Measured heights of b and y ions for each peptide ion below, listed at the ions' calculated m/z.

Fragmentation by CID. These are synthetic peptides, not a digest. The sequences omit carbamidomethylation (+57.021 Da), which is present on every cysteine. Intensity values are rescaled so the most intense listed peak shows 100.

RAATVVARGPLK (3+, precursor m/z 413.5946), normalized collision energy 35
130.602 → 7 = y2(2+)
147.113 → 9 = y1
200.619 → 1 = b4(2+)
285.690 → 1 = y5(2+)
299.183 → 2 = b3
321.208 → 3 = y6(2+)
357.250 → 2 = y3
370.742 → 13 = y7(2+)
400.230 → 10 = b4
420.277 → 2 = y8(2+)
441.767 → 13 = b9(2+)
470.801 → 6 = y9(2+)
490.293 → 8 = b10(2+)
499.299 → 42 = b5
506.319 → 3 = y10(2+)
541.838 → 2 = y11(2+)
546.835 → 100 = b11(2+)
570.372 → 5 = y5
598.367 → 3 = b6
641.409 → 9 = y6
669.404 → 2 = b7
740.478 → 5 = y7

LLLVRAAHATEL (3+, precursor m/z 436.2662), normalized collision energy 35
132.102 → 2 = y1
227.175 → 14 = b2
340.259 → 1 = b3
369.255 → 2 = b7(2+)
473.303 → 2 = b9(2+)
484.270 → 8 = y9(2+)
523.827 → 4 = b10(2+)
540.812 → 100 = y10(2+)
588.348 → 46 = b11(2+)
595.429 → 2 = b5
597.354 → 13 = y11(2+)

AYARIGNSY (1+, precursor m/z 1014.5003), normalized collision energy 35
306.145 → 9 = b3
383.156 → 4 = y3
440.178 → 1 = y4
462.246 → 100 = b4
553.262 → 24 = y5
575.330 → 13 = b5
632.352 → 10 = b6
709.363 → 38 = y6
746.394 → 64 = b7
780.400 → 49 = y7
833.426 → 91 = b8
943.463 → 10 = y8

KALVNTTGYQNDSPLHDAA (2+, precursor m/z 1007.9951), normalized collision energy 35
412.292 → 5 = b4
413.178 → 18 = y4
526.335 → 4 = b5
534.241 → 3 = y10(2+)
623.315 → 12 = y6
627.382 → 5 = b6
710.347 → 26 = y7
728.430 → 6 = b7
785.452 → 3 = b8
802.353 → 2 = y15(2+)
825.374 → 4 = y8
851.887 → 2 = y16(2+)
870.439 → 21 = b16(2+)
908.429 → 5 = y17(2+)
927.953 → 60 = b17(2+)
939.417 → 9 = y9
943.948 → 6 = y18(2+)
948.515 → 14 = b9
963.471 → 100 = b18(2+)
1067.475 → 2 = y10
1076.573 → 7 = b10
1190.616 → 4 = b11
1230.539 → 5 = y11
1287.560 → 20 = y12
1305.643 → 33 = b12
1388.608 → 14 = y13
1392.675 → 15 = b13
1489.728 → 9 = b14
1602.812 → 13 = b15
1603.698 → 19 = y15
1702.767 → 4 = y16
1886.888 → 1 = y18

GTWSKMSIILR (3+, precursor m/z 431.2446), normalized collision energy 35
159.076 → 10 = b2
175.119 → 3 = y1
201.147 → 7 = y3(2+)
257.689 → 5 = y4(2+)
288.203 → 10 = y2
301.205 → 3 = y5(2+)
345.156 → 2 = b3
346.165 → 6 = b6(2+)
366.725 → 5 = y6(2+)
389.681 → 4 = b7(2+)
401.287 → 28 = y3
446.223 → 11 = b8(2+)
474.289 → 18 = y8(2+)
502.765 → 5 = b9(2+)
514.371 → 6 = y4
559.307 → 6 = b10(2+)
560.283 → 7 = b5
567.329 → 100 = y9(2+)
601.403 → 8 = y5
617.852 → 2 = y10(2+)
691.323 → 3 = b6
732.444 → 2 = y6
778.355 → 2 = b7
891.439 → 3 = b8

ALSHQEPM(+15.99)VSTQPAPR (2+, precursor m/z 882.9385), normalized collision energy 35
272.160 → 4 = b3
409.219 → 10 = b4
440.262 → 25 = y4
537.278 → 24 = b5
550.282 → 4 = y10(2+)
568.320 → 8 = y5
666.321 → 67 = b6
669.368 → 10 = y6
747.362 → 37 = y13(2+)
756.400 → 25 = y7
763.373 → 2 = b7
790.878 → 37 = y14(2+)
847.420 → 4 = y15(2+)
855.468 → 6 = y8
910.409 → 4 = b8
1009.477 → 12 = b9
1096.509 → 2 = b10
1099.556 → 100 = y10
1197.557 → 4 = b11
1228.599 → 35 = y11
1325.615 → 16 = b12
1356.658 → 16 = y12
1493.717 → 4 = y13

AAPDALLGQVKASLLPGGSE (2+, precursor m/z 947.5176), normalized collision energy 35
446.188 → 61 = y5
539.282 → 3 = b6
559.272 → 16 = y6
652.366 → 7 = b7
668.385 → 2 = b14(2+)
672.356 → 2 = y7
678.380 → 1 = y14(2+)
709.388 → 3 = b8
724.927 → 4 = b15(2+)
734.922 → 2 = y15(2+)
759.388 → 7 = y8
770.441 → 1 = y16(2+)
773.454 → 5 = b16(2+)
801.964 → 2 = b17(2+)
827.954 → 5 = y17(2+)
830.425 → 5 = y9
837.446 → 7 = b9
873.991 → 5 = b19(2+)
876.481 → 16 = y18(2+)
911.999 → 3 = y19(2+)
936.515 → 7 = b10
958.520 → 10 = y10
1057.589 → 6 = y11
1064.610 → 3 = b11
1135.647 → 4 = b12
1185.647 → 3 = y12
1222.679 → 7 = b13
1242.669 → 14 = y13
1335.763 → 19 = b14
1355.753 → 5 = y14
1448.847 → 100 = b15